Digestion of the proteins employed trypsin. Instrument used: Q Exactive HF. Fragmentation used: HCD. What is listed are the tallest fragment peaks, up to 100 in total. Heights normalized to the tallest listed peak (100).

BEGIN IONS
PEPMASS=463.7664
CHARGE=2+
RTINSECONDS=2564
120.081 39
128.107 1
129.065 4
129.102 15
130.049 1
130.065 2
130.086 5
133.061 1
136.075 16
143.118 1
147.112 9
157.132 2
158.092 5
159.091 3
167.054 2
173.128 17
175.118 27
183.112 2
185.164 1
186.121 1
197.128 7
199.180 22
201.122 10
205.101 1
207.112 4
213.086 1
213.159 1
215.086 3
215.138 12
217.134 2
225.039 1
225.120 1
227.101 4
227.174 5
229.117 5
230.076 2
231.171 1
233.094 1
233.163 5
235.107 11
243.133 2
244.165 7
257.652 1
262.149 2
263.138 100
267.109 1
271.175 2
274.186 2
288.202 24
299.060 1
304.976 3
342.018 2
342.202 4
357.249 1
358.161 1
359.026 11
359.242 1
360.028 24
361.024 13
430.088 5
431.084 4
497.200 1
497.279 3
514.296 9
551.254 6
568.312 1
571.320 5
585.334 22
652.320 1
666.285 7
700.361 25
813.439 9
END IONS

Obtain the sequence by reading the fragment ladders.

The precursor sits at m/z 463.7664 with charge 2+, so the neutral mass is 925.518 Da.

Reading from the C-terminal end, the y series starts at water plus a proton (19.018):
y1 175.118: +156.100 = R
y2 288.202: +113.084 = L/I
y4 514.296: +226.094 = a gap that could be E + P
y5 585.334: +71.038 = A
y6 700.361: +115.027 = D
y7 813.439: +113.078 = L/I
Gap from the last y ion to MH+: 113.09 = L/I

From a start of one proton (1.007), the b ions read from the N-terminal end:
b2 227.174: +226.167 = a gap consistent with L/I + L/I
b3 342.202: +115.028 = D

Together the steps give LLDA<gap 226.094>LR, with each open stretch written as its mass. Any L could be I.

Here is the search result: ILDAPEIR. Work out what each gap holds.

226.094 Da is PE, whose residues add up to 226.095.
The peptide's calculated mass is 925.523 Da.

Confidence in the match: 99%
Assigned peaks: 158.092 = y1-NH3; 175.118 = y1; 199.180 = a2; 227.174 = b2; 257.652 = y4²⁺; 271.175 = y2-NH3; 288.202 = y2; 342.202 = b3; 514.296 = y4; 568.312 = y5-NH3; 585.334 = y5; 700.361 = y6; 813.439 = y7